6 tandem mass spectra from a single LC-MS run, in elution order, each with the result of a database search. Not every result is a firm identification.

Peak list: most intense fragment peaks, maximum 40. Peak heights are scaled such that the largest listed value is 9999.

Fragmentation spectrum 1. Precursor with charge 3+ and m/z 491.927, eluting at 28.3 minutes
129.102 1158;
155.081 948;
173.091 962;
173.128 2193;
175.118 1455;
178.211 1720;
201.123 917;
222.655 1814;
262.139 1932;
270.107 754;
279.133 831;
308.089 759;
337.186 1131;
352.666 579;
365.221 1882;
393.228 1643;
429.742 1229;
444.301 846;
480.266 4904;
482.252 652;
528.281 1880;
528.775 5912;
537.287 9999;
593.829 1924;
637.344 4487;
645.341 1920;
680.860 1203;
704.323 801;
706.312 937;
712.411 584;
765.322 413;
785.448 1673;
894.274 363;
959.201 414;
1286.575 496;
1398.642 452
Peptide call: EASLNTEVADLRR
Match confidence: 99%
Alternatives: none in contention
Stretches of unproven order: E1-A2, V8-D10, L11-R12
Peak labels: 173.091: a2+; 173.128: internal-SL-CO; 175.118: y1+; 201.123: internal-SL; 222.655: y3++; 270.107: b3-H2O+; 365.221: y6++; 429.742: y7++; 444.301: y3+; 480.266: y8++; 528.281: y9-H2O++; 528.775: y9-NH3++; 537.287: y9++; 593.829: y10++; 637.344: y11++; 712.411: y6-NH3+

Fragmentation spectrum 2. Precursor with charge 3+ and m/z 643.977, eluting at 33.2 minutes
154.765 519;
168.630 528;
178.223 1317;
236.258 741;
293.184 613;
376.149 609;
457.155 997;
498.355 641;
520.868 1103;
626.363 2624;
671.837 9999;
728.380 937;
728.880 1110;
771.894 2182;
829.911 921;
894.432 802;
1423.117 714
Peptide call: (+42.01)-TEDSLPNAEAGTEIRER
Match confidence: 60%
Alternatives: none in contention
Peak labels: 457.155: b4-H2O+; 671.837: y12++; 728.380: y13++; 728.880: y13++ M+1; 771.894: y14++

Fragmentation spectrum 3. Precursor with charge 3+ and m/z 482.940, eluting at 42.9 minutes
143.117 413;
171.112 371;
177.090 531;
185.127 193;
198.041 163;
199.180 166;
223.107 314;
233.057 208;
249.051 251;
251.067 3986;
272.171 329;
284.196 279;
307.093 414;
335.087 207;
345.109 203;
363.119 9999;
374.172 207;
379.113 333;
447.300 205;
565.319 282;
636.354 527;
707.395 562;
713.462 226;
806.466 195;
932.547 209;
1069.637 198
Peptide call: VALLDEVAAGVHPR
Match confidence: 90%
Alternatives: none in contention
Stretches of unproven order: V1-A2, L4-E6, G10-H12, P13-R14
Peak labels: 143.117: a2+; 171.112: b2+; 272.171: y2+; 284.196: b3+; 565.319: y5+; 636.354: y6+; 707.395: y7+; 806.466: y8+

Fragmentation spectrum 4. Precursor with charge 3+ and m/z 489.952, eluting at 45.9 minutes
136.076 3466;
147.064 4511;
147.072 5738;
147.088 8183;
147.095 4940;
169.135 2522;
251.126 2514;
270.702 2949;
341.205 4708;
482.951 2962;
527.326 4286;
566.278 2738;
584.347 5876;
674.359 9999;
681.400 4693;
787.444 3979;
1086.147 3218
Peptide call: AGFRIEIPGPALAR
Match confidence: 90%
Alternatives: none in contention
Stretches of unproven order: A1-E6, P10-R14
Peak labels: 341.205: y7++; 527.326: y5+; 584.347: y6+; 674.359: b6+; 681.400: y7+; 787.444: b7+

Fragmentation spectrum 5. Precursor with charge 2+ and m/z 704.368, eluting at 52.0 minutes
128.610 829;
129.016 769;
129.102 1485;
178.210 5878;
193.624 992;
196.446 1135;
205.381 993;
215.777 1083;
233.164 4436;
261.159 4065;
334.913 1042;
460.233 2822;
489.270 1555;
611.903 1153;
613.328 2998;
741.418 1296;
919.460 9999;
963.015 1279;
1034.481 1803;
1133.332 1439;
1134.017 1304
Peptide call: LFLDPGFEQSVR
Match confidence: 90%
Alternatives: none in contention
Stretches of unproven order: L1-F2, P5-E8, Q9-R12
Peak labels: 233.164: a2+; 261.159: b2+; 460.233: y8++; 489.270: b4+; 919.460: b8+; 1034.481: y9+

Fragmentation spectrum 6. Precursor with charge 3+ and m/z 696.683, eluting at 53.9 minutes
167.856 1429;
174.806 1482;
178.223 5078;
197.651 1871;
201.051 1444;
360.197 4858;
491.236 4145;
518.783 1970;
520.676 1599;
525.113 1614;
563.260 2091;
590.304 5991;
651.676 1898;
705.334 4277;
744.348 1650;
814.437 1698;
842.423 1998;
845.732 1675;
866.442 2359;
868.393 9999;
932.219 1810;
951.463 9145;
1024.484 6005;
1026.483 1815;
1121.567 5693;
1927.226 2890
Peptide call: FDRAYAGLGIGVYDVMGAGR
Match confidence: 90%
Alternatives: none in contention
Stretches of unproven order: F1-G9, G17-R20
Peak labels: 360.197: y4+; 491.236: y5+; 590.304: y6+; 705.334: y7+; 868.393: y8+; 951.463: b9+; 1024.484: y10+; 1121.567: b11+

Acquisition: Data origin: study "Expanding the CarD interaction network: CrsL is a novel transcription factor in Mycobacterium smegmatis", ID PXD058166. Biological source: Mycolicibacterium smegmatis. Recorded for this sample: material: cells; genotype: wild type (untagged); time: stationary phase (24 h); medium: Middlebrook 7H9 with 0.2% glycerol and 0.05% Tween 80; extract: anti-FLAG immunoprecipitation eluate. Enzyme used for proteolysis: trypsin. Fragmentation by HCD; spectra measured on Orbitrap Fusion Lumos.